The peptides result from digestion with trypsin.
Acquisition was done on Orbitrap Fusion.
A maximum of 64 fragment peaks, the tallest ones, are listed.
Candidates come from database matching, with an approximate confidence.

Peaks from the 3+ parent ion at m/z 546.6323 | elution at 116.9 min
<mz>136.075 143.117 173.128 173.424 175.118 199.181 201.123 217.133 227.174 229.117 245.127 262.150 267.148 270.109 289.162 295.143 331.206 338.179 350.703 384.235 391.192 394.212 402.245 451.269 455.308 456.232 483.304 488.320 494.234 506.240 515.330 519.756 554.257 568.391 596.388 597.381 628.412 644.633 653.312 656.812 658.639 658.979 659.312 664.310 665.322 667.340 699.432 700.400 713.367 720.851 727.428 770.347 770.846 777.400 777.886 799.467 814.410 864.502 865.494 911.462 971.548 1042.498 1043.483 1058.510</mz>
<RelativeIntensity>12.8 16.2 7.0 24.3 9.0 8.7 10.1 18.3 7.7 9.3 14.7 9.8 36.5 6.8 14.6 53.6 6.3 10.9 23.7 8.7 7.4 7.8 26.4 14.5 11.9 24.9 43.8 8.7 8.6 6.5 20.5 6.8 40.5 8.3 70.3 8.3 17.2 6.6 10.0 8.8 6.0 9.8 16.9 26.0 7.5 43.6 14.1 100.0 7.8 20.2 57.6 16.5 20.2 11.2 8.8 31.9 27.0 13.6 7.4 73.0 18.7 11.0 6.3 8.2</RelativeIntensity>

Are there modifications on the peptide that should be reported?
None to report.

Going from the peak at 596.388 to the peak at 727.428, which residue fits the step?
Observed difference: 131.040. Matching residue: methionine (M). Residue mass: 131.040.

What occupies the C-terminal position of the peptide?
Arginine (R)

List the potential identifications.
RINVIMPFLYESR
Assignment confidence: 99%
Other candidates: none

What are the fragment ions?
175.12 → y_1+
262.15 → y_2+
391.19 → y_3+
554.26 → y_4+
667.34 → y_5+
814.41 → y_6+
911.46 → y_7+
456.23 → y_7++
1042.50 → y_8+
384.24 → b_3+
483.30 → b_4+
596.39 → b_5+
727.43 → b_6+
971.55 → b_8+
245.13 → y_2-NH3+
455.31 → a_4+
568.39 → a_5+
699.43 → a_6+
136.08 → imm Y

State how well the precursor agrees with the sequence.
By calculation the m/z is 546.6326, which means an error of -0.5 ppm.

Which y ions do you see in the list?
y1, y2, y3, y4, y5, y6, y7 and y8.

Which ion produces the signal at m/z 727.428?
The m/z 727.428 peak is b_6+, meaning the first 6 residues (RINVIM), charge 1+.